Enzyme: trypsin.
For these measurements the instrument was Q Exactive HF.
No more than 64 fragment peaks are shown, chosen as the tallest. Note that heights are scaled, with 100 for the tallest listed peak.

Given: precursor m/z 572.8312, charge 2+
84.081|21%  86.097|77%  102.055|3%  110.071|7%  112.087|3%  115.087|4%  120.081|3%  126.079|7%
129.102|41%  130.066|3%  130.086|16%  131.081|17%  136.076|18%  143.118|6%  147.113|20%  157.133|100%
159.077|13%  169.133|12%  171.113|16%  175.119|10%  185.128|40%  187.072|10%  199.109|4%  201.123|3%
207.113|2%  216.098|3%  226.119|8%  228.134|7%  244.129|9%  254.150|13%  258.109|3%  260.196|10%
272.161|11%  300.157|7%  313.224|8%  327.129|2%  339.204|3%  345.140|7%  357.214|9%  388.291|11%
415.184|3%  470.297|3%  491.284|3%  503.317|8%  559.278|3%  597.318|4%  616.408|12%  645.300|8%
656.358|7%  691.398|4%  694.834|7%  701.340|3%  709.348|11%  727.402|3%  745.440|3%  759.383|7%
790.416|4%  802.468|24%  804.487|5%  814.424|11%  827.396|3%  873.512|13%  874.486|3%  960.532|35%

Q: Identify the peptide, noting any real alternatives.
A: ALSAGELDKIK
Conf.: high

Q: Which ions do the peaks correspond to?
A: 84.081: imm. K-17; 86.097: imm. L/I; 102.055: imm. E; 129.102: y1-18; 130.086: y1-17; 131.081: internal-SA-28; 147.113: y1; 157.133: a2; 159.077: internal-SA; 185.128: b2; 187.072: internal-GE; 201.123: internal-LS; 216.098: internal-SAG; 244.129: internal-DK; 254.150: b3-18; 258.109: internal-AGE; 260.196: y2; 272.161: b3; 300.157: internal-GEL; 345.140: internal-SAGE; 357.214: internal-LDK; 388.291: y3; 415.184: internal-GELD; 470.297: internal-LDKI; 503.317: y4; 616.408: y5; 745.440: y6; 802.468: y7; 873.512: y8; 960.532: y9

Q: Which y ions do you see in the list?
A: y1, y2, y3, y4, y5, y6, y7, y8 and y9.

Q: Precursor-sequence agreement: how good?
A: Referenced to the computed m/z of 572.8322, the error is -1.8 ppm.